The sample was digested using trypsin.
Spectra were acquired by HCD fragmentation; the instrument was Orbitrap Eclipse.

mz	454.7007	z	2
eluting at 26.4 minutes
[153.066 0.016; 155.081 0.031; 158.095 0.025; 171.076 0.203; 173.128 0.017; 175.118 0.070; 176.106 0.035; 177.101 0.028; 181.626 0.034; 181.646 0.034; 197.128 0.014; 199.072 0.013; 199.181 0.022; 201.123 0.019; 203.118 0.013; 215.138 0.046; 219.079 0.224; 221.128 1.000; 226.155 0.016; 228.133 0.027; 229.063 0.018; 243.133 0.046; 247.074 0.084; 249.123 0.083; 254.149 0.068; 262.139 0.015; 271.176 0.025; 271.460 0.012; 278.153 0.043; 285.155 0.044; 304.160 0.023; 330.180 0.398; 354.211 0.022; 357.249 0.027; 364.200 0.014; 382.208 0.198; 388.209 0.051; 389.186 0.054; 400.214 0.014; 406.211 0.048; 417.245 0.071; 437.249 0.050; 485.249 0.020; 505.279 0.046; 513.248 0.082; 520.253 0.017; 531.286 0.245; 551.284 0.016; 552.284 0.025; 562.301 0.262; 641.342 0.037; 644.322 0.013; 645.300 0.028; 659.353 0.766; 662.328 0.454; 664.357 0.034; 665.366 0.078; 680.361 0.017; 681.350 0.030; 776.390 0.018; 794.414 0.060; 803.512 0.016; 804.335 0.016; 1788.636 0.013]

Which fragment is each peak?
y1 = 175.118; y2 = 304.160; y3 = 417.245; y4 = 531.286; y5 = 662.328; b2 = 247.074; y3-NH3 = 400.214; y5-H2O = 644.322; y5-NH3 = 645.300; b2-H2O = 229.063; a2 = 219.079

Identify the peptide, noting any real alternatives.
  DMMNLER [0.99]

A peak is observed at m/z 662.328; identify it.
m/z: 662.328 | Ion: y5 | Description: the last 5 residues (MNLER), charge 1+